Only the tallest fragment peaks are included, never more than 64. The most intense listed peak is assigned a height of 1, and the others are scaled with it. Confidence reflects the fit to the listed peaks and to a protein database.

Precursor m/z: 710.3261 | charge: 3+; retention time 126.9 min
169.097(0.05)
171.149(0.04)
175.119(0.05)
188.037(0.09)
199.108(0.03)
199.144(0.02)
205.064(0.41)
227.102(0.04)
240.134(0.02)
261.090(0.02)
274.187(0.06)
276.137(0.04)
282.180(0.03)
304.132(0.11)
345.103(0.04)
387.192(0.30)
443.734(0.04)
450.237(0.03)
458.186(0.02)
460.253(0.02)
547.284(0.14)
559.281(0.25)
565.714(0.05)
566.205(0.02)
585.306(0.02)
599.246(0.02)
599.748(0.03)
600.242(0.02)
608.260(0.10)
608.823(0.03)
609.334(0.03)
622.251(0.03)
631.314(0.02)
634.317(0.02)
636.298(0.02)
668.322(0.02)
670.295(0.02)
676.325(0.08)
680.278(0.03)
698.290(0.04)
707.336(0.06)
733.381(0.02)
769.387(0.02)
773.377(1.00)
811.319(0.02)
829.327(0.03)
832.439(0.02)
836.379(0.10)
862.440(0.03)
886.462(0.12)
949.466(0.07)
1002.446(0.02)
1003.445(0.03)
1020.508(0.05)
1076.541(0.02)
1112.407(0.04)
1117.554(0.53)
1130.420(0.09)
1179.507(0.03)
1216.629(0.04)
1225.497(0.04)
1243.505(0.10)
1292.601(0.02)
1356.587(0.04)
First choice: EM(ox)HQGVMEDGLLPESGEVR (fairly high)
Modified residues: oxidation on M2 | Monoisotopic mass: 2127.9565 Da | Precursor mass error: -0.0 ppm | Matched intensity: 50% | Bonds covered: 10 of 18 | Precursor neutral mass: 2127.956 Da
Identified fragments:
m/z 175.12: y1
m/z 274.19: y2
m/z 460.25: y4
m/z 547.28: y5
m/z 676.33: y6
m/z 773.38: y7
m/z 387.19: y7(2+)
m/z 886.46: y8
m/z 443.73: y8(2+)
m/z 698.29: b6
m/z 829.33: b7
m/z 1130.42: b10
m/z 565.71: b10(2+)
m/z 1243.51: b11
m/z 622.25: b11(2+)
m/z 1356.59: b12
m/z 707.34: y13-H2O(2+)
m/z 680.28: b6-H2O
m/z 811.32: b7-H2O
m/z 1112.41: b10-H2O
m/z 1179.51: b11-CH4SO
m/z 1225.50: b11-H2O
m/z 670.30: a6
m/z 199.11: int PE-CO
m/z 227.10: int PE
m/z 261.09: int ME
Looks chimeric with: GM(ox)VPAIEAADAMTK, charge 2, m/z 710.84; its peaks: b2 205.06, b3 304.13, y4 450.24, b6 585.31, y6 636.30, y8 836.38, y9 949.47, y11 1117.55, y12 1216.63

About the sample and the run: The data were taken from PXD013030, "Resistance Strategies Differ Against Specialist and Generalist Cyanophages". The sample: organism: Synechococcus; treatment: cyanophage infection. The digest was prepared with trypsin. Instrument: Q Exactive (fragmentation by HCD).